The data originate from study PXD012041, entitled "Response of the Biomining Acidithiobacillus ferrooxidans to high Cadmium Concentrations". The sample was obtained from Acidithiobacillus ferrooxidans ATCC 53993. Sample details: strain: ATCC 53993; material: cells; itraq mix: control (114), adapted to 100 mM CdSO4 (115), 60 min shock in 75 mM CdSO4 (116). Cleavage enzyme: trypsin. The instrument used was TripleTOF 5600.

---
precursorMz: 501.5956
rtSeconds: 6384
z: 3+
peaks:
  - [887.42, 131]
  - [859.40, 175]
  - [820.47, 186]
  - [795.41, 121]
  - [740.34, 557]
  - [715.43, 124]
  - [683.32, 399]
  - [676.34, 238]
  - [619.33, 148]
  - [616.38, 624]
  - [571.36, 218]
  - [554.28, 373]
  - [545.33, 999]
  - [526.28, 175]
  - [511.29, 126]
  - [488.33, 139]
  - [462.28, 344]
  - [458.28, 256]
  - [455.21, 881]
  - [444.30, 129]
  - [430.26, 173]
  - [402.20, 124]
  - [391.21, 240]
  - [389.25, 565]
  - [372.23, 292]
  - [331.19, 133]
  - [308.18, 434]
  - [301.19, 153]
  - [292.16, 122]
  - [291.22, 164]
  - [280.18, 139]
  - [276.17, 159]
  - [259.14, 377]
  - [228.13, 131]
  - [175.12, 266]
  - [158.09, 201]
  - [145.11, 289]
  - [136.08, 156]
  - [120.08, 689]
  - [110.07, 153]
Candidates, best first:
* (+144.10)-YM(+15.99)VEGFAGVLTR, probability 0.99
Modified residues: an iTRAQ 4-plex tag on the N-terminus and oxidation on M2
Theoretical neutral mass: 1501.7721 Da
Mass error: -4.7 ppm
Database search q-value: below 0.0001
Source protein: Adenosylhomocysteinase (ahcY, A0A2W1K676)
Position in protein: 433-444
Protein's organism: Acidithiobacillus ferrooxidans
Stretches of unproven order: none
Peaks accounted for: 175.12 y1; 276.17 y2; 389.25 y3; 488.33 y4; 545.33 y5; 616.38 y6; 820.47 y8; 308.18 b1; 455.21 b2; 554.28 b3; 683.32 b4; 740.34 b5; 887.42 b6; 259.14 y2-NH3; 372.23 y3-NH3; 391.21 b2-CH4SO; 619.33 b4-CH4SO; 280.18 a1; 526.28 a3; 120.08 imm F; 136.08 imm Y; 145.11 whole tag